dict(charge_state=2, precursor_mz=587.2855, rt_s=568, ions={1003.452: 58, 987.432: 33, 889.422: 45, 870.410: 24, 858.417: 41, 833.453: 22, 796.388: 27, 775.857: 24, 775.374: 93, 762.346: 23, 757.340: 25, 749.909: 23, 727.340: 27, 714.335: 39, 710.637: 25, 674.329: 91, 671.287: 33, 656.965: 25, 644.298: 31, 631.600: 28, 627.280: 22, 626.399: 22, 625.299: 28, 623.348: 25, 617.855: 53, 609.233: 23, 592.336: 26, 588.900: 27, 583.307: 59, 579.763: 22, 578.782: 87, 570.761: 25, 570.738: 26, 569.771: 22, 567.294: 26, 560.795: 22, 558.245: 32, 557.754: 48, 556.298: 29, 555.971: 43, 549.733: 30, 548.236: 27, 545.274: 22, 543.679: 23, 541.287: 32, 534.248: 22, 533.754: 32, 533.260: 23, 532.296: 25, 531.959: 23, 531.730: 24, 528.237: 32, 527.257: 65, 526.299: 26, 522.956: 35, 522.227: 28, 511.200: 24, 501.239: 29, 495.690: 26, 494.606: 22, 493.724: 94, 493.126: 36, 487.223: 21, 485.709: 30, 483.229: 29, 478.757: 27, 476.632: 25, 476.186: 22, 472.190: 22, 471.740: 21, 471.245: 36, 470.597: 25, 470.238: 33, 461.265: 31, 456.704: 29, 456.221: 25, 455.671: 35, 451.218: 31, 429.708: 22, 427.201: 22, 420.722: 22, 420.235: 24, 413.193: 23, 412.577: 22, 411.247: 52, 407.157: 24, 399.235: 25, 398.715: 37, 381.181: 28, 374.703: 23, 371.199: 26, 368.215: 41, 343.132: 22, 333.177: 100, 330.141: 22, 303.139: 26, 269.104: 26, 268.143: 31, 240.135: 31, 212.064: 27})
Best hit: AVNNTFGHAKD
P(correct): 99%
Elemental formula: C50H76N16O17
Calculated mass: 1172.5574 Da
Matched intensity: 23%
From protein: Late embryogenesis abundant protein At3g53040 (LOC101492177, A0A1S3E2A8)
Residues: 94-104
Organism: Cicer arietinum
Observed mass: 1172.556 Da
Matched peaks: [(333.177, "y3"), (470.238, "y4"), (527.257, "y5"), (674.329, "y6"), (775.374, "y7"), (889.422, "y8"), (1003.452, "y9"), (493.724, "y9-NH3++"), (381.181, "b4-H2O"), (578.782, "p-NH3++"), (330.141, "int. NNT"), (413.193, "int. FGHA")]

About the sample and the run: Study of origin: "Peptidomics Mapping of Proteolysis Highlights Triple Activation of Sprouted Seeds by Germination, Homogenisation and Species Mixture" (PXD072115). Endogenous peptides loaded on EvoTips; EvoSep One 30 samples-per-day method on a C18 Endurance column (15 cm), 44 min gradient; timsTOF Pro positive mode with TIMS and PASEF data-dependent acquisition, m/z 100-1700. Instrument for these spectra: timsTOF Pro.